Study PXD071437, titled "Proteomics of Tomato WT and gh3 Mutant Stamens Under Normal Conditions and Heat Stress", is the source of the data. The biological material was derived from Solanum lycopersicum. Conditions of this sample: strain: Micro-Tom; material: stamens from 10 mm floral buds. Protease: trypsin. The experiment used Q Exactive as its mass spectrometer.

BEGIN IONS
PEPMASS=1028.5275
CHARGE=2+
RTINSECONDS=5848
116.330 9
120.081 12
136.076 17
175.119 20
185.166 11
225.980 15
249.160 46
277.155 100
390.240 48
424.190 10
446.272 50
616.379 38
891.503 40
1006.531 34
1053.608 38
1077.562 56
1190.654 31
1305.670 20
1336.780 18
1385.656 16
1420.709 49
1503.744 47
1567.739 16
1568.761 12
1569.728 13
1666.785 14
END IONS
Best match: LYLVM[Oxidation]DDLADQFGIGTLR - very strong
Chemical formula: C92H146N22O29S
Monoisotopic mass: 2055.0347 Da
Error: +2.8 ppm
Intensity explained: 80%
Backbone bonds with an ion: 12 of 17
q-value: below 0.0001
Protein match: assimilatory sulfite reductase (ferredoxin) (sir, H6WYS2)
Position in protein: 143-160
Precursor neutral mass: 2055.040 Da
Residues the ladder does not order: L1-Y2, Q11-F12, G13-I14, G15-L17
Labelled peaks: {"y1+": 175.12, "y4+": 446.27, "y6+": 616.38, "y8+": 891.50, "y9+": 1006.53, "y10+": 1077.56, "y11+": 1190.65, "y12+": 1305.67, "y13+": 1420.71, "y14+": 1567.74, "b2+": 277.16, "b3+": 390.24, "y14-CH4SO+": 1503.74, "a2+": 249.16, "imm(F)": 120.08, "imm(Y)": 136.08}